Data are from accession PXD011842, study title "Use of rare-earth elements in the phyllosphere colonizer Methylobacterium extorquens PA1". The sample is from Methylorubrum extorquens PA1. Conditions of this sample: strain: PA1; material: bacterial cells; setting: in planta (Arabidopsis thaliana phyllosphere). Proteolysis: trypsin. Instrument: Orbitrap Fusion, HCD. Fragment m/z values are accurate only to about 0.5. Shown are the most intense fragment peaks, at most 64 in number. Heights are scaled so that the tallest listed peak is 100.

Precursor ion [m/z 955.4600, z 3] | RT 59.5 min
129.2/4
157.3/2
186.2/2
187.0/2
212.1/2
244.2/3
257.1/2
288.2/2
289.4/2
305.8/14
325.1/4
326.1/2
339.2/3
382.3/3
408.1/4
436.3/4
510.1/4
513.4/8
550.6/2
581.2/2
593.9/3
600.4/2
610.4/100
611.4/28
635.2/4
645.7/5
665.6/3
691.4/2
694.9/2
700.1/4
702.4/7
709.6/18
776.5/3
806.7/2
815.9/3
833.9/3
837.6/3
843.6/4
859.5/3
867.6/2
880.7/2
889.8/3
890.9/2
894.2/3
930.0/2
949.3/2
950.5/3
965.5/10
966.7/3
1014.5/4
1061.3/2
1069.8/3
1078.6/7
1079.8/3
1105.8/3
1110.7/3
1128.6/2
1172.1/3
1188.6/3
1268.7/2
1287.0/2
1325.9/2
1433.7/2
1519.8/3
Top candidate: VKLDNSADDDDDSAGGPNLQQVPPQLR
Chance of being right: 90%
Modifications: none
Chemical formula: C118H190N36O47
Calculated monoisotopic mass: 2863.3584 Da
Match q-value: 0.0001
Organism: Methylorubrum extorquens
Neutral mass: 2863.358 Da
Residues whose order the peaks leave open: V1-D8, D12-A14, P17-N18, P24-Q25, L26-R27
Ion assignments: 157.3: y1-H2O, 288.2: y2, 305.8: y5++, 513.4: y4, 610.4: y5, 611.4: y5 13C, 645.7: y11++, 702.4: y13++, 709.6: y6, 837.6: y7, 843.6: b8, 894.2: b18++, 950.5: b19++, 965.5: y8, 966.7: y8 13C, 1014.5: b20++, 1188.6: b11